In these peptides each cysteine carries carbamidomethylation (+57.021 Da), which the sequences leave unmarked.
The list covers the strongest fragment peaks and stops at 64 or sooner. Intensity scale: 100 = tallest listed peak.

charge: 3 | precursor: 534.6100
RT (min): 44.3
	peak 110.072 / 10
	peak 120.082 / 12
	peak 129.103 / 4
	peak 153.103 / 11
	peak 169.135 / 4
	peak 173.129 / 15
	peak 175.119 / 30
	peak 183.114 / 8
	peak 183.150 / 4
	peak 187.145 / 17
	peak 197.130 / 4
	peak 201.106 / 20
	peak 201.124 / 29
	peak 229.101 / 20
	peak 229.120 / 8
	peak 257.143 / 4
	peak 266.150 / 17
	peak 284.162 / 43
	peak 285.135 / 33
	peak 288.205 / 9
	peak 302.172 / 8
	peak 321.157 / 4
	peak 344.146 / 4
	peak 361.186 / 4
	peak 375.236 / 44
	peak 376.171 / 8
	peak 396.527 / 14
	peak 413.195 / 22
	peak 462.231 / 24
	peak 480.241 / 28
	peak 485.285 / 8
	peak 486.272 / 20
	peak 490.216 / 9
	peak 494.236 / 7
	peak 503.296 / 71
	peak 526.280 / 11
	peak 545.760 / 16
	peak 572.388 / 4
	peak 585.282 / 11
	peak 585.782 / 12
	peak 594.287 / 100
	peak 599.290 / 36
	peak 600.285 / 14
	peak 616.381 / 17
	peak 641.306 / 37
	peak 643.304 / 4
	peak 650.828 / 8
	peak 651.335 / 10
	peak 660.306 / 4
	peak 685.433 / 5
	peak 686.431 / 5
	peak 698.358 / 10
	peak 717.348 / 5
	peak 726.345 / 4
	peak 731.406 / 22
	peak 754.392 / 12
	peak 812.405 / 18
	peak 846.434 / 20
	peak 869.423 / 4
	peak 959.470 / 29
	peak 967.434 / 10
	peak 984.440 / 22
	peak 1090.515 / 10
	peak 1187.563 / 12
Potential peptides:
1. LSTLPMFNVHTGER: secure
Elemental formula: C70H112N20O21S
Theoretical neutral mass: 1600.8032 Da
Bond coverage: 11 of 13
Protein: Alpha-sarcoglycan (SGCA, Q16586)
Taxon: Homo sapiens
Observed mass: 1600.808 Da
Residues whose order the peaks leave open: L1-S2, G12-E13
Fragment annotation: y1 175.12, y3 361.19, y4 462.23, y5 599.29, y6 698.36, y7 812.41, y8 959.47, y8^2 480.24, y9 1090.52, y9^2 545.76, y10 1187.56, y10^2 594.29, y11^2 650.83, b2 201.12, b3 302.17, y10-18^2 585.28, b2-18 183.11, b3-18 284.16, a2 173.13, PM-28 internal 201.11, PM internal 229.10, PMF internal 376.17, PMFN internal 490.22, PMFNVH internal 726.35, imm. H 110.07, imm. F 120.08, y10-18^2 isotope 585.78, y11^2 isotope 651.34

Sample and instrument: Source organism: Homo sapiens. Fragmentation method: HCD.